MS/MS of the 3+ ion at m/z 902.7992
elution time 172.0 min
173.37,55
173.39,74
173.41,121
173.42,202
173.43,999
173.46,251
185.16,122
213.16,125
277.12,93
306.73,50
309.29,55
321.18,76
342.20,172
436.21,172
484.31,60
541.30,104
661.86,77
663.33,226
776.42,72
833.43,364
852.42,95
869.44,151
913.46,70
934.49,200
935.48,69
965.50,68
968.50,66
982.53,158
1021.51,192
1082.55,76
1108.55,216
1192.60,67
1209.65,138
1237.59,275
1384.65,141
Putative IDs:
#1 VLEIDGGNALVQLFESSTGINLDSSK: 99%
Explained intensity: 57%
Precursor neutral mass: 2705.376 Da
Order not shown by the fragments: V1-L2, I4-A9, V11-Q12, N21-L22, S24-K26
Interpreted peaks:
* 833.43 = y8
* 1237.59 = y12
* 663.33 = y6
* 1108.55 = y11
* 934.49 = y9
* 1021.51 = y10
* 342.20 = b3
* 436.21 = y4
* 982.53 = b10
* 869.44 = b9
* 1384.65 = y13
* 1209.65 = b12
* 213.16 = b2
* 185.16 = a2
* 852.42 = b9-NH3
* 277.12 = internal FE
* 321.18 = y3
* 776.42 = y7
* 965.50 = b10-NH3
* 1192.60 = b12-NH3

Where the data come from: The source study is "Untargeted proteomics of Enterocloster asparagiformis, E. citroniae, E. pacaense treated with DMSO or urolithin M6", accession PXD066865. Conditions of this sample: material: cell lysate; treatment: vehicle (DMSO); time: 4 h. Protein digestion was performed with trypsin. MS instrument: Orbitrap Fusion.